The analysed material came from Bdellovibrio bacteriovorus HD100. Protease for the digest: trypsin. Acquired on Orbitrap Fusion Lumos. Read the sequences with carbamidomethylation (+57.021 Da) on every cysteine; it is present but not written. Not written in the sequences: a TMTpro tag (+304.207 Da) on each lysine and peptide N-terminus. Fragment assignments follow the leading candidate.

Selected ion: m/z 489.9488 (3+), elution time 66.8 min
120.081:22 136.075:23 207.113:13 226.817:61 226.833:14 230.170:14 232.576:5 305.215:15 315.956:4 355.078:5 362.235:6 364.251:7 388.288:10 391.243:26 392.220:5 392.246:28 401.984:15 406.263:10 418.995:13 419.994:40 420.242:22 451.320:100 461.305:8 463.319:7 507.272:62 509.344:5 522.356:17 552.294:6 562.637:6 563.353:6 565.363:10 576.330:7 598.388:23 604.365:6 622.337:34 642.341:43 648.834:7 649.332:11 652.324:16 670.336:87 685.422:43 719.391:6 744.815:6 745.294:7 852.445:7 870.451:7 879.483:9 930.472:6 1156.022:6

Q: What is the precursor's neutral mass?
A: Neutral mass = 3 × (m/z − 1.00728) = 1466.825 Da.

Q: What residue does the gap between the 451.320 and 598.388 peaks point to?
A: For a gap of 147.068, the match is phenylalanine (F), with residue mass 147.068.

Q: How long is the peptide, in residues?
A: Length: 7 residues.

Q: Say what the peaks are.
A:
y1 +K: 451.320
y2 +F: 598.388
y3 +S: 685.422
b1 +D: 420.242
b2 +S: 507.272
b3 +Y: 670.336
b5 +IS: 870.451
y4-NH3++: 391.243
b3-H2O: 652.324
b5-H2O: 852.445
a1: 392.246
a3: 642.341
immonium F: 120.081
immonium Y: 136.075
cleaved tag: 305.215

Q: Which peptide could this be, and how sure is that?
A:
#1 DSYISFK - very strong

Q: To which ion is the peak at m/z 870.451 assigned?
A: The peak at m/z 870.451 is assigned to b5, which represents the first 5 residues (DSYIS), charge 1+.

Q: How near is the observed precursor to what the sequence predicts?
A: Taking 489.9495 as the calculated m/z, the error equals -1.4 ppm.

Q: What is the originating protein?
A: SsrA-binding protein (smpB, Q6MQ46), residues 47 to 53.

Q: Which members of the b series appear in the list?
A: b1, b2, b3 and b5.